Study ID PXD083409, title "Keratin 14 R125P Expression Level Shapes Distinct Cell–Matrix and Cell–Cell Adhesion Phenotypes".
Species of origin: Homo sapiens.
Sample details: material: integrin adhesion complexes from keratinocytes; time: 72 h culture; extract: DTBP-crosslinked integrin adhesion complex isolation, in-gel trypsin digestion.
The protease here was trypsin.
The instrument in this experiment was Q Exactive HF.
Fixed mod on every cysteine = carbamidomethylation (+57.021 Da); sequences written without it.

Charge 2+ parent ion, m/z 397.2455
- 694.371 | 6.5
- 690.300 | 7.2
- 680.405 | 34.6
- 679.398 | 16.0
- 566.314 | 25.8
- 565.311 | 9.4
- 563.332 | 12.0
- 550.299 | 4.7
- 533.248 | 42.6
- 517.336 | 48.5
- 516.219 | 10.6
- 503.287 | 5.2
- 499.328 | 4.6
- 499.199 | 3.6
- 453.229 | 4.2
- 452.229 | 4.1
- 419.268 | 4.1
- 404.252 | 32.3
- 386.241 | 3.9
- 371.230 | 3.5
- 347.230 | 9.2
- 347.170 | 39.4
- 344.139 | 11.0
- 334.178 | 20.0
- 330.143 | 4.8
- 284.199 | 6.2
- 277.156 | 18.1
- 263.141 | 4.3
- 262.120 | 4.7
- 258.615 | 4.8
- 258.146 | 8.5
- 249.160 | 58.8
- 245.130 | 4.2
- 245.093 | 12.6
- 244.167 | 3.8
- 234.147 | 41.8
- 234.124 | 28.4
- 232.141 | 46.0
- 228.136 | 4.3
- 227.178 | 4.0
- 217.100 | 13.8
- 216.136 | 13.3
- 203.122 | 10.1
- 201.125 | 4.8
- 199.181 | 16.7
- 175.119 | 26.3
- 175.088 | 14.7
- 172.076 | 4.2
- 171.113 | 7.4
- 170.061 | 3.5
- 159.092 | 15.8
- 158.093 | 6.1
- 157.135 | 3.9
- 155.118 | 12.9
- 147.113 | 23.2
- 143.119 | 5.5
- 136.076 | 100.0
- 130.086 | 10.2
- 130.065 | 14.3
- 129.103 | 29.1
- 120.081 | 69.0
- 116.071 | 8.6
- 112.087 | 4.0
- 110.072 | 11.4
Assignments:
147.113 y1+
234.147 y2+
347.230 y3+
404.252 y4+
517.336 y5+
680.405 y6+
277.156 b2+
129.103 y1-H2O+
130.086 y1-NH3+
216.136 y2-H2O+
386.241 y4-H2O+
499.328 y5-H2O+
249.160 a2+
258.146 int GLS
284.199 int LGL
334.178 int YLG
371.230 int LGLS
136.076 immonium Y
Putative peptide: IYLGLSK
Reliability: 0.99
Alternatives: none found
Modifications: none
Mass error: +2.4 ppm
Explained intensity: 44%
Backbone bonds with an ion: 6 of 6
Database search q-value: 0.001
Protein's organism: Homo sapiens
Neutral mass: 792.476 Da
Stretches of unproven order: none